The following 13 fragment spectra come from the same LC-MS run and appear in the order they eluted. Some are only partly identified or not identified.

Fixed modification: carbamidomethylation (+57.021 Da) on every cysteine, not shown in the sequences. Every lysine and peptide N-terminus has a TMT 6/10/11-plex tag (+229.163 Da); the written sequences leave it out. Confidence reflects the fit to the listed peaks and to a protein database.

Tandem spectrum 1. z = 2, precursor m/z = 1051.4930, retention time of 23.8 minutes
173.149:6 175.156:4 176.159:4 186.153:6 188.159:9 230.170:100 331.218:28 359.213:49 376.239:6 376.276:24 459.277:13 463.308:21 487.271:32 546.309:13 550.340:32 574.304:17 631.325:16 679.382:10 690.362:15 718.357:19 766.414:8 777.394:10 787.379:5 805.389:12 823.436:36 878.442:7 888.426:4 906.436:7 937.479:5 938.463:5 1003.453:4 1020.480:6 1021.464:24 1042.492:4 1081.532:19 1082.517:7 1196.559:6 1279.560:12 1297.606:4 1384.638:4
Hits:
- EQSGSSTNGSN[Deamidated]GSESSK (moderate)
- EQSGSSTN[Deamidated]GSNGSESSK (very low)
Annotated peaks under the best match:
173.149 6 unassigned
175.156 4 unassigned
176.159 4 unassigned
186.153 6 unassigned
188.159 9 unassigned
230.170 100 tag ion
331.218 28 a1
359.213 49 b1
376.239 6 unassigned
376.276 24 y1
459.277 13 a2
463.308 21 y2
487.271 32 b2
546.309 13 a3
550.340 32 y3
574.304 17 b3
631.325 16 b4
679.382 10 y4
690.362 15 a5
718.357 19 b5
766.414 8 y5
777.394 10 a6
787.379 5 b6-18
805.389 12 b6
823.436 36 y6
878.442 7 a7
888.426 4 b7-18
906.436 7 b7
937.479 5 unassigned
938.463 5 y7
1003.453 4 b8-17
1020.480 6 b8
1021.464 24 unassigned
1042.492 4 precursor-18^2
1081.532 19 unassigned
1082.517 7 y9
1196.559 6 y10
1279.560 12 b11
1297.606 4 y11
1384.638 4 y12

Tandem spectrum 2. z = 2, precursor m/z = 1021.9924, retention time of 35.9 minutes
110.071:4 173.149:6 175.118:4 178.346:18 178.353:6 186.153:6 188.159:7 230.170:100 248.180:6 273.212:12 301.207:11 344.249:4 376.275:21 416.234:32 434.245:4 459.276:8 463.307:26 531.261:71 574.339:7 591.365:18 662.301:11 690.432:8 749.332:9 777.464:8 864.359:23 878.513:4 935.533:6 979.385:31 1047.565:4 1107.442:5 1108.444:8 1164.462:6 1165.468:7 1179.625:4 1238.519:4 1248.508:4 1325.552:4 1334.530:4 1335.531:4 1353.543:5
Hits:
- ADDMSDDQGTSVQSK as its M+1 isotope (very high)
Annotated peaks:
110.071 4 unassigned
173.149 6 unassigned
175.118 4 unassigned
178.346 18 unassigned
178.353 6 unassigned
186.153 6 unassigned
188.159 7 unassigned
230.170 100 tag ion
248.180 6 unassigned
273.212 12 a1
301.207 11 b1
344.249 4 unassigned
376.275 21 y1
416.234 32 b2
434.245 4 unassigned
459.276 8 unassigned
463.307 26 y2
531.261 71 b3
574.339 7 y3-17
591.365 18 y3
662.301 11 b4
690.432 8 y4
749.332 9 b5
777.464 8 y5
864.359 23 b6
878.513 4 y6
935.533 6 y7
979.385 31 b7
1047.565 4 unassigned
1107.442 5 b8
1108.444 8 b8 isotope
1164.462 6 b9
1165.468 7 b9 isotope
1179.625 4 unassigned
1238.519 4 unassigned
1248.508 4 unassigned
1325.552 4 unassigned
1334.530 4 b11-18
1335.531 4 b11-18 isotope
1353.543 5 unassigned

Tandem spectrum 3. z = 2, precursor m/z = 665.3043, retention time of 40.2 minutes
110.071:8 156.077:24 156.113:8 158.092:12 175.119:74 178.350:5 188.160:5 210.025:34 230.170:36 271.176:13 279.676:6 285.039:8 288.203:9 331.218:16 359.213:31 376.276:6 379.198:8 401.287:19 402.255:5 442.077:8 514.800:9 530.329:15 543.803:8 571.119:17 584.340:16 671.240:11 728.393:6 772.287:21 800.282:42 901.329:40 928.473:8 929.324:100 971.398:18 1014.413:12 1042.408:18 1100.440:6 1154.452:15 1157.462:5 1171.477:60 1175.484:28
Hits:
- NS[Phospho]CEEILR (very high)
Annotated peaks:
110.071 8 unassigned
156.077 24 unassigned
156.113 8 unassigned
158.092 12 y1-17
175.119 74 y1
178.350 5 unassigned
188.160 5 unassigned
210.025 34 unassigned
230.170 36 tag ion
271.176 13 y2-17
279.676 6 unassigned
285.039 8 unassigned
288.203 9 y2
331.218 16 unassigned
359.213 31 unassigned
376.276 6 unassigned
379.198 8 unassigned
401.287 19 y3
402.255 5 unassigned
442.077 8 unassigned
514.800 9 unassigned
530.329 15 y4
543.803 8 unassigned
571.119 17 unassigned
584.340 16 unassigned
671.240 11 b3
728.393 6 unassigned
772.287 21 a4
800.282 42 b4
901.329 40 a5
928.473 8 unassigned
929.324 100 b5
971.398 18 unassigned
1014.413 12 a6
1042.408 18 b6
1100.440 6 unassigned
1154.452 15 unassigned
1157.462 5 unassigned
1171.477 60 unassigned
1175.484 28 unassigned

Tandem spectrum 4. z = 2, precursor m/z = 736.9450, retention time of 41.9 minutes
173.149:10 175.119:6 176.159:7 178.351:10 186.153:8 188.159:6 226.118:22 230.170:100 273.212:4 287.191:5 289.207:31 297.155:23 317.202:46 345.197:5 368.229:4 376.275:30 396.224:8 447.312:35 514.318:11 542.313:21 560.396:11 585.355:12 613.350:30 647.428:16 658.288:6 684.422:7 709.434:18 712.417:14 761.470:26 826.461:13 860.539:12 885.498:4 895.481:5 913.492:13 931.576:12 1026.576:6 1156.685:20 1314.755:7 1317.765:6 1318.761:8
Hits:
- SPQAVNSIAK (very high)
Annotated peaks:
173.149 10 unassigned
175.119 6 unassigned
176.159 7 unassigned
178.351 10 unassigned
186.153 8 unassigned
188.159 6 unassigned
226.118 22 internal-PQ
230.170 100 tag ion
273.212 4 unassigned
287.191 5 unassigned
289.207 31 a1
297.155 23 internal-PQA
317.202 46 b1
345.197 5 unassigned
368.229 4 unassigned
376.275 30 y1
396.224 8 internal-PQAV
447.312 35 y2
514.318 11 a3
542.313 21 b3
560.396 11 y3
585.355 12 a4
613.350 30 b4
647.428 16 y4
658.288 6 unassigned
684.422 7 a5
709.434 18 unassigned
712.417 14 b5
761.470 26 y5
826.461 13 b6
860.539 12 y6
885.498 4 a7
895.481 5 b7-18
913.492 13 b7
931.576 12 y7
1026.576 6 b8
1156.685 20 y9
1314.755 7 unassigned
1317.765 6 unassigned
1318.761 8 unassigned

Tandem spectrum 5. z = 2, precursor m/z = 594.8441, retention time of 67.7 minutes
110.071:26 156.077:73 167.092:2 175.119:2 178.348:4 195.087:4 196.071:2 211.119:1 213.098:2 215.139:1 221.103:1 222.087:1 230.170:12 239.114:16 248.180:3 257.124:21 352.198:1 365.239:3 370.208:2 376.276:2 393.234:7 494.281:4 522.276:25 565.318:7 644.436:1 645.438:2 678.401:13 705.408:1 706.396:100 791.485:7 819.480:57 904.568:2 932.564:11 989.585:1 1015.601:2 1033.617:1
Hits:
- YEALLLTH (very high)
Annotated peaks:
110.071 26 immonium H
156.077 73 y1
167.092 2 unassigned
175.119 2 unassigned
178.348 4 unassigned
195.087 4 unassigned
196.071 2 unassigned
211.119 1 unassigned
213.098 2 unassigned
215.139 1 internal-LT
221.103 1 unassigned
222.087 1 unassigned
230.170 12 tag ion
239.114 16 y2-18
248.180 3 unassigned
257.124 21 y2
352.198 1 y3-18
365.239 3 a1
370.208 2 y3
376.276 2 unassigned
393.234 7 b1
494.281 4 a2
522.276 25 b2
565.318 7 a3
644.436 1 unassigned
645.438 2 unassigned
678.401 13 a4
705.408 1 unassigned
706.396 100 b4
791.485 7 a5
819.480 57 b5
904.568 2 a6
932.564 11 b6
989.585 1 unassigned
1015.601 2 b7-18
1033.617 1 b7

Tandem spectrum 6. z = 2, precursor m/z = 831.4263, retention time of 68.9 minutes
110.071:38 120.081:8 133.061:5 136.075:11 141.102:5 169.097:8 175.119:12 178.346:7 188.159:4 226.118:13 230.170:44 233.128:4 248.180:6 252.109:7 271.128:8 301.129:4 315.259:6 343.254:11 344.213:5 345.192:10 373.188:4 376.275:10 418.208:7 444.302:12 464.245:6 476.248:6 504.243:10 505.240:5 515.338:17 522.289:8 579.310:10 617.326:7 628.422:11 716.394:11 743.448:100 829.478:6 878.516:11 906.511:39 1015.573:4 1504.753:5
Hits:
- LTALDYHNPAGFN (very high)
Annotated peaks:
110.071 38 immonium H
120.081 8 immonium F
133.061 5 y1
136.075 11 immonium Y
141.102 5 internal-PA-28
169.097 8 internal-PA
175.119 12 unassigned
178.346 7 unassigned
188.159 4 unassigned
226.118 13 internal-PAG
230.170 44 tag ion
233.128 4 unassigned
248.180 6 unassigned
252.109 7 internal-HN
271.128 8 unassigned
301.129 4 internal-YH
315.259 6 a1
343.254 11 b1
344.213 5 unassigned
345.192 10 unassigned
373.188 4 internal-PAGF
376.275 10 unassigned
418.208 7 unassigned
444.302 12 b2
464.245 6 unassigned
476.248 6 unassigned
504.243 10 unassigned
505.240 5 y5
515.338 17 b3
522.289 8 b7^2
579.310 10 b8^2
617.326 7 unassigned
628.422 11 b4
716.394 11 unassigned
743.448 100 b5
829.478 6 unassigned
878.516 11 a6
906.511 39 b6
1015.573 4 unassigned
1504.753 5 unassigned

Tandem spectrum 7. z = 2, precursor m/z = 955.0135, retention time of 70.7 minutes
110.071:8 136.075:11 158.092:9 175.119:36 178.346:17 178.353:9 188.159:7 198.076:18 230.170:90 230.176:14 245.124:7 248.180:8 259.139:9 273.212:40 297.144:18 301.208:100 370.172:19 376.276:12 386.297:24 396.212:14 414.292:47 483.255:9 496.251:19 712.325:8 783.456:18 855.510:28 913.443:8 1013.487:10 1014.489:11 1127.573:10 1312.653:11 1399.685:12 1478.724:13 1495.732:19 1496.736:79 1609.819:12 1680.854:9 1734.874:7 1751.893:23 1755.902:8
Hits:
- ALPSGQLTSLSEYASR (high)
Annotated peaks:
110.071 8 unassigned
136.075 11 immonium Y
158.092 9 y1-17
175.119 36 y1
178.346 17 unassigned
178.353 9 unassigned
188.159 7 unassigned
198.076 18 unassigned
230.170 90 tag ion
230.176 14 unassigned
245.124 7 y2-17
248.180 8 unassigned
259.139 9 unassigned
273.212 40 a1
297.144 18 unassigned
301.208 100 b1
370.172 19 internal-PSGQ
376.276 12 unassigned
386.297 24 a2
396.212 14 unassigned
414.292 47 b2
483.255 9 internal-PSGQL
496.251 19 y4
712.325 8 y6
783.456 18 b6
855.510 28 unassigned
913.443 8 unassigned
1013.487 10 y9
1014.489 11 y9 isotope
1127.573 10 unassigned
1312.653 11 unassigned
1399.685 12 unassigned
1478.724 13 unassigned
1495.732 19 y14
1496.736 79 unassigned
1609.819 12 unassigned
1680.854 9 unassigned
1734.874 7 unassigned
1751.893 23 unassigned
1755.902 8 unassigned

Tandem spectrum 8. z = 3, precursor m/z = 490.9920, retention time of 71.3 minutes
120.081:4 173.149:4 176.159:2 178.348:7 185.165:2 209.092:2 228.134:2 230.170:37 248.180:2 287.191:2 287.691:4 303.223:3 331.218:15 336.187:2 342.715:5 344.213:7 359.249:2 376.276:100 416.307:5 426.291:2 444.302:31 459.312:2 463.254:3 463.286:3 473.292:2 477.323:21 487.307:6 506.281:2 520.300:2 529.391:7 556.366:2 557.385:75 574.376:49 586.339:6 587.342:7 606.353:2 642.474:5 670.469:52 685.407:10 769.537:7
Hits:
- TILLVQPTK (very high)
Annotated peaks:
120.081 4 unassigned
173.149 4 unassigned
176.159 2 unassigned
178.348 7 unassigned
185.165 2 unassigned
209.092 2 unassigned
228.134 2 internal-VQ
230.170 37 tag ion
248.180 2 unassigned
287.191 2 unassigned
287.691 4 y3^2
303.223 3 a1
331.218 15 b1
336.187 2 unassigned
342.715 5 y4-18^2
344.213 7 unassigned
359.249 2 y1-17
376.276 100 y1
416.307 5 a2
426.291 2 b2-18
444.302 31 b2
459.312 2 y2-18
463.254 3 unassigned
463.286 3 unassigned
473.292 2 unassigned
477.323 21 y2
487.307 6 unassigned
506.281 2 unassigned
520.300 2 unassigned
529.391 7 a3
556.366 2 y3-18
557.385 75 b3
574.376 49 y3
586.339 6 unassigned
587.342 7 unassigned
606.353 2 unassigned
642.474 5 a4
670.469 52 b4
685.407 10 y4-17
769.537 7 b5

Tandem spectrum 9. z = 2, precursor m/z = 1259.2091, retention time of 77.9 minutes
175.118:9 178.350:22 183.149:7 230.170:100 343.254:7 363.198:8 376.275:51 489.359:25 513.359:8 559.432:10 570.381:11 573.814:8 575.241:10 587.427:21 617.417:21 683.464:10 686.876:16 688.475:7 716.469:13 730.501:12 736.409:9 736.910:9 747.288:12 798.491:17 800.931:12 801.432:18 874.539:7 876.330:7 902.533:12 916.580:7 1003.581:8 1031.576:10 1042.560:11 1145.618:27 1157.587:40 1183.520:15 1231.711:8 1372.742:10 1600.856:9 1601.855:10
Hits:
- KEGEENIGGVEWLQIK as its M+1 isotope (high)
Annotated peaks:
175.118 9 unassigned
178.350 22 unassigned
183.149 7 unassigned
230.170 100 tag ion
343.254 7 unassigned
363.198 8 unassigned
376.275 51 y1
489.359 25 y2
513.359 8 unassigned
559.432 10 a1
570.381 11 unassigned
573.814 8 unassigned
575.241 10 unassigned
587.427 21 b1
617.417 21 y3
683.464 10 unassigned
686.876 16 b9^2
688.475 7 a2
716.469 13 b2
730.501 12 y4
736.409 9 b10^2
736.910 9 b10^2 isotope
747.288 12 unassigned
798.491 17 unassigned
800.931 12 b11^2
801.432 18 b11^2 isotope
874.539 7 a4
876.330 7 unassigned
902.533 12 b4
916.580 7 y5
1003.581 8 a5
1031.576 10 b5
1042.560 11 unassigned
1145.618 27 b6
1157.587 40 unassigned
1183.520 15 unassigned
1231.711 8 unassigned
1372.742 10 b9
1600.856 9 b11
1601.855 10 b11 isotope

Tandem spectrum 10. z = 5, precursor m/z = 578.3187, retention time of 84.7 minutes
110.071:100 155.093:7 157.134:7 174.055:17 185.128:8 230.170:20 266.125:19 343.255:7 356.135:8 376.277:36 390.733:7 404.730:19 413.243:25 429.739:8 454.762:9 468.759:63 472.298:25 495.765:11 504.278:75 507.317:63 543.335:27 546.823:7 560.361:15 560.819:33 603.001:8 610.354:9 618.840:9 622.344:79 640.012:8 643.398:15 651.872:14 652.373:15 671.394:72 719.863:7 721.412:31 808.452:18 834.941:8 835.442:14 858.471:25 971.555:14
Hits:
- LEAQHQALVTLW[Dioxidation]HQLHVDMK (high)
Annotated peaks:
110.071 100 immonium H
155.093 7 unassigned
157.134 7 internal-AL-28
174.055 17 unassigned
185.128 8 internal-AL
230.170 20 tag ion
266.125 19 internal-QH
343.255 7 b1
356.135 8 internal-W[Dioxidation]H
376.277 36 y1
390.733 7 unassigned
404.730 19 b5^2
413.243 25 unassigned
429.739 8 y5^2
454.762 9 unassigned
468.759 63 b6^2
472.298 25 b2
495.765 11 b7-17^2
504.278 75 b7^2
507.317 63 y2
543.335 27 b3
546.823 7 unassigned
560.361 15 unassigned
560.819 33 b8^2
603.001 8 unassigned
610.354 9 b9^2
618.840 9 y8^2
622.344 79 y3
640.012 8 unassigned
643.398 15 a4
651.872 14 b10-18^2
652.373 15 b10-18^2 isotope
671.394 72 b4
719.863 7 unassigned
721.412 31 y4
808.452 18 b5
834.941 8 y11^2
835.442 14 y11^2 isotope
858.471 25 y5
971.555 14 y6

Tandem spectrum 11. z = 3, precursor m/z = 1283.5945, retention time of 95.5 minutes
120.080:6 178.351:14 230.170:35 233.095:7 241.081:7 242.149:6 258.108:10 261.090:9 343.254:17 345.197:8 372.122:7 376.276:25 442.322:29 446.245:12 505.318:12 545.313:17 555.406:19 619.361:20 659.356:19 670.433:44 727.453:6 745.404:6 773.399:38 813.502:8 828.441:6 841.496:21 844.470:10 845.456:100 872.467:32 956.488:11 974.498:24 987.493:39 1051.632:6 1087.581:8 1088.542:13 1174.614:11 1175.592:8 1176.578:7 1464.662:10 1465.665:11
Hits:
- DTVNNVDTSSSDFTMLQEMEEASLEPENEK as its M+1 isotope (high)
Annotated peaks:
120.080 6 immonium F
178.351 14 unassigned
230.170 35 tag ion
233.095 7 internal-TM
241.081 7 unassigned
242.149 6 internal-LQ
258.108 10 internal-QE
261.090 9 internal-EM
343.254 17 unassigned
345.197 8 b1
372.122 7 unassigned
376.276 25 y1
442.322 29 unassigned
446.245 12 b2
505.318 12 y2
545.313 17 b3
555.406 19 unassigned
619.361 20 y3
659.356 19 b4
670.433 44 unassigned
727.453 6 unassigned
745.404 6 a5
773.399 38 b5
813.502 8 unassigned
828.441 6 unassigned
841.496 21 unassigned
844.470 10 a6
845.456 100 y5
872.467 32 b6
956.488 11 y6-18
974.498 24 y6
987.493 39 b7
1051.632 6 unassigned
1087.581 8 y7
1088.542 13 b8
1174.614 11 y8
1175.592 8 unassigned
1176.578 7 unassigned
1464.662 10 b12
1465.665 11 b12 isotope

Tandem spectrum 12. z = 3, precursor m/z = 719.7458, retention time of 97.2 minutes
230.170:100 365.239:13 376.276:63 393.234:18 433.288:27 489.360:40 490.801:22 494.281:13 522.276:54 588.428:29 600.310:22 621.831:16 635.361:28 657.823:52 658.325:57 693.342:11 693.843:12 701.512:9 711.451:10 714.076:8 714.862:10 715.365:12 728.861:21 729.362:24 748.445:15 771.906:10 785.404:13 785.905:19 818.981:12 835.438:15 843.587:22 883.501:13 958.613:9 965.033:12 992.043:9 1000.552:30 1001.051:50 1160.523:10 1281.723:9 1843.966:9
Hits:
- YEILQSVDDAAIVIK with a sodium ion in place of a proton (+21.982 Da); the site is not settled (high)
Annotated peaks:
230.170 100 tag ion
365.239 13 a1
376.276 63 y1
393.234 18 b1
433.288 27 unassigned
489.360 40 y2
490.801 22 y7^2
494.281 13 a2
522.276 54 b2
588.428 29 y3
600.310 22 unassigned
621.831 16 unassigned
635.361 28 b3
657.823 52 unassigned
658.325 57 unassigned
693.342 11 unassigned
693.843 12 unassigned
701.512 9 y4
711.451 10 unassigned
714.076 8 precursor-17^3
714.862 10 unassigned
715.365 12 unassigned
728.861 21 unassigned
729.362 24 unassigned
748.445 15 b4
771.906 10 unassigned
785.404 13 unassigned
785.905 19 unassigned
818.981 12 unassigned
835.438 15 unassigned
843.587 22 y6
883.501 13 unassigned
958.613 9 unassigned
965.033 12 unassigned
992.043 9 unassigned
1000.552 30 unassigned
1001.051 50 unassigned
1160.523 10 unassigned
1281.723 9 y10
1843.966 9 unassigned

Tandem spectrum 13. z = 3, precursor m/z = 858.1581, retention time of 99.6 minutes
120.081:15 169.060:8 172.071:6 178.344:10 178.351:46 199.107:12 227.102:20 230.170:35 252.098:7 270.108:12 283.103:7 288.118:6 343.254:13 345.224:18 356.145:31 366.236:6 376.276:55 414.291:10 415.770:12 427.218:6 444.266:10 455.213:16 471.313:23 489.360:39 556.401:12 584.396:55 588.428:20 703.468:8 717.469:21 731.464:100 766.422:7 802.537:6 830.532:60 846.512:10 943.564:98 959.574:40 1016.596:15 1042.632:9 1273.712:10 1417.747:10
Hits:
- LAGIFVEGTEGNLVPEEVIK (very high)
Annotated peaks:
120.081 15 immonium F
169.060 8 unassigned
172.071 6 internal-GN
178.344 10 unassigned
178.351 46 unassigned
199.107 12 internal-PE-28
227.102 20 internal-PE
230.170 35 tag ion
252.098 7 unassigned
270.108 12 internal-EGT-18
283.103 7 unassigned
288.118 6 internal-EGT
343.254 13 b1
345.224 18 unassigned
356.145 31 internal-PEE
366.236 6 unassigned
376.276 55 y1
414.291 10 b2
415.770 12 unassigned
427.218 6 unassigned
444.266 10 unassigned
455.213 16 internal-VPEE
471.313 23 b3
489.360 39 y2
556.401 12 a4
584.396 55 b4
588.428 20 y3
703.468 8 a5
717.469 21 y4
731.464 100 b5
766.422 7 unassigned
802.537 6 a6
830.532 60 b6
846.512 10 y5
943.564 98 y6
959.574 40 b7
1016.596 15 b8
1042.632 9 y7
1273.712 10 unassigned
1417.747 10 b12

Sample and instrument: Species in the dataset: Homo sapiens and Mus musculus. Sample conditions: material: patient-derived xenograft tumor; clinical group: ER-positive breast cancer; fraction: 05. Digestion: trypsin. Which instrument and fragmentation? LTQ Orbitrap and HCD.